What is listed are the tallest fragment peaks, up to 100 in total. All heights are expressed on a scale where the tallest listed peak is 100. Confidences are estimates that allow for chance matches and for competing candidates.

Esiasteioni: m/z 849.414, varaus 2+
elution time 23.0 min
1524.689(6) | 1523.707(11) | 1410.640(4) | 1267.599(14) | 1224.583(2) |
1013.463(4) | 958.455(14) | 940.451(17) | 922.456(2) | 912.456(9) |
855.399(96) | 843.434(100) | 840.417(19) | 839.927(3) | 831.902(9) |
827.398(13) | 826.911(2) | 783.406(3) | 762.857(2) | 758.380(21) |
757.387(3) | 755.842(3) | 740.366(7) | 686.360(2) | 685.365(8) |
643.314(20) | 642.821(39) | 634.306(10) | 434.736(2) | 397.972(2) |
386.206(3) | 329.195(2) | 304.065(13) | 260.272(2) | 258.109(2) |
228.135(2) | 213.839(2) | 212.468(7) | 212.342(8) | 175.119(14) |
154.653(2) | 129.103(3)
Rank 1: GVAGEP[Oxidation]GRDGTP[Oxidation]GGP[Oxidation]GIR (prob. 40%)
Measured neutral mass: 1696.813 Da
Ions assigned: 129.103 a2, 175.119 y1, 228.135 b3, 258.109 internal-AGE, 634.306 y13-NH3^2, 642.821 y13^2, 685.365 y7, 740.366 b8, 762.857 y16-NH3^2, 827.398 a9, 840.417 prec-H2O^2, 843.434 y9, 855.399 b9, 940.451 y10-H2O, 958.455 y10, 1013.463 b11, 1267.599 y13-NH3, 1410.640 b16, 1523.707 b17

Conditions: Sample from Mus musculus. Sample conditions: strain: C57BL/6J; genotype: wild type; material: peritoneum; site: original labeled patch; treatment: surface matrix labeling with NHS-biotin and distant injury; time: 24 hours post injury; extract: streptavidin pulldown of biotin-labeled matrix. Enzyme: trypsin. Acquisition details: instrument Q Exactive HF, fragmentation HCD.